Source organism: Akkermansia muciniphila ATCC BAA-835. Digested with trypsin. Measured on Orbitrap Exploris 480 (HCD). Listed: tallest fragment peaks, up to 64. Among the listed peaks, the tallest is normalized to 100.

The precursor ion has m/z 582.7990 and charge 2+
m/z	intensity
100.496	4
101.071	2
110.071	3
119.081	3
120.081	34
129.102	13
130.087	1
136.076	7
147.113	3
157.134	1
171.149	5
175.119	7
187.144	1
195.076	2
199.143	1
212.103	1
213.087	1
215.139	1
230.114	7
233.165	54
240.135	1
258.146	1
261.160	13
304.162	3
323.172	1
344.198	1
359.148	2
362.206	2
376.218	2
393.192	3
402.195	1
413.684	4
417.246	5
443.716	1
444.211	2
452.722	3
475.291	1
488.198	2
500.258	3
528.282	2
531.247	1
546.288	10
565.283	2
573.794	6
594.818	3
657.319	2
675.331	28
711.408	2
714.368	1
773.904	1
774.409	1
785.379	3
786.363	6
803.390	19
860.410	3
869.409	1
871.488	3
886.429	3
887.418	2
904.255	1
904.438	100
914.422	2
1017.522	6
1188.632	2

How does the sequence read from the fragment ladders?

The precursor ion (m/z 582.7990, charge 2+) has a neutral mass of 1163.583 Da.

For the y series, read from the C-terminus and start from water plus a proton (19.018):
y1 175.119: +156.101 = R
y2 304.162: +129.043 = E
y3 417.246: +113.084 = L/I
y4 546.288: +129.042 = E
y5 675.331: +129.043 = E
y6 803.390: +128.059 = Q
y7 904.438: +101.048 = T
y8 1017.522: +113.084 = L/I
Last y ion to MH+: 147.07 = F

For the b series, read from the N-terminus and start from a proton (1.007):
b2 261.160: +260.153 = possibly F + L/I
b3 362.206: +101.046 = T

FITQEEIER, calculated mass 1163.582 Da, is the peptide that was matched. Telling L from I takes more than these masses.

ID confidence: 99%
Fragment ions: Imm-Q 101.071, Imm-F 120.081, y1 175.119, int. IT-CO 187.144, int. TQ-H2O 212.103, int. IT 215.139, int. TQ 230.114, a2 233.165, b2 261.160, y2 304.162, b3-H2O 344.198, b3 362.206, y6-H2O²⁺ 393.192, y6²⁺ 402.195, y3 417.246, y7-H2O²⁺ 443.716, y7-NH3²⁺ 444.211, y7²⁺ 452.722, int. TQEE 488.198, y8-H2O²⁺ 500.258, y4-H2O 528.282, y4 546.288, precursor-H2O²⁺ 573.794, y5-H2O 657.319, y5 675.331, y6-H2O 785.379, y6-NH3 786.363, y6 803.390, y7-H2O 886.429, y7-NH3 887.418, y7 904.438, y8 1017.522